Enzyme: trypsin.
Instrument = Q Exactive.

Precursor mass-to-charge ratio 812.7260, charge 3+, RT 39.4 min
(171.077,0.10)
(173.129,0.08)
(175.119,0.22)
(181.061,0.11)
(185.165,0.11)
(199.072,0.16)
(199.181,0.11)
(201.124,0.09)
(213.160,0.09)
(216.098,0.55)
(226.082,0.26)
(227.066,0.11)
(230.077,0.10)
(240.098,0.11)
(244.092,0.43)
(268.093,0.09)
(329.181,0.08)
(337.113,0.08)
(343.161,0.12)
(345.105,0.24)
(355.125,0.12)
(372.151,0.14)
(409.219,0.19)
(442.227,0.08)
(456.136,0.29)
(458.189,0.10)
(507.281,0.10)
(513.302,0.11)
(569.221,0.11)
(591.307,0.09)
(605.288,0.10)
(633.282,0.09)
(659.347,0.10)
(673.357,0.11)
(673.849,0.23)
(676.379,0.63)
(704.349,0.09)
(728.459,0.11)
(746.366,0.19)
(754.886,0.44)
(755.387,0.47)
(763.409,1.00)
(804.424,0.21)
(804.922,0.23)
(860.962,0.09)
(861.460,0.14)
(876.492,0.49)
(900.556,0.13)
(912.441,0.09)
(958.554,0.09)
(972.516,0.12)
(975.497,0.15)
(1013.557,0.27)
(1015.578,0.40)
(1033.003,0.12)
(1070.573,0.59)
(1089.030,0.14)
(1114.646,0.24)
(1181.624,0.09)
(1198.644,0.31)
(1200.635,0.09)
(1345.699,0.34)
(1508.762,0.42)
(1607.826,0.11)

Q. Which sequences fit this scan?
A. {"NEQDGGDLVYFQGHISPGIYAR": "secure, 99%"}

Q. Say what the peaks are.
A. IS-CO internal 173.129, y1+ 175.119, LV-CO internal 185.165, IS internal 201.124, LV internal 213.160, a2+ 216.098, b2-H2O+ 226.082, b2-NH3+ 227.066, DGG internal 230.077, b2+ 244.092, GGDL internal 343.161, DGGD internal 345.105, b3-NH3+ 355.125, b3+ 372.151, y3+ 409.219, y9++ 507.281, y11-NH3++ 591.307, y6-NH3+ 659.347, y12++ 673.357, y6+ 676.379, y13-NH3++ 746.366, y13++ 754.886, y13++ M+1 755.387, y7+ 763.409, y14++ 804.424, y14++ M+1 804.922, y15++ 860.962, y15++ M+1 861.460, y8+ 876.492, y18++ 975.497, y9+ 1013.557, y19++ 1033.003, y10+ 1070.573, y12+ 1345.699, y13+ 1508.762, y14+ 1607.826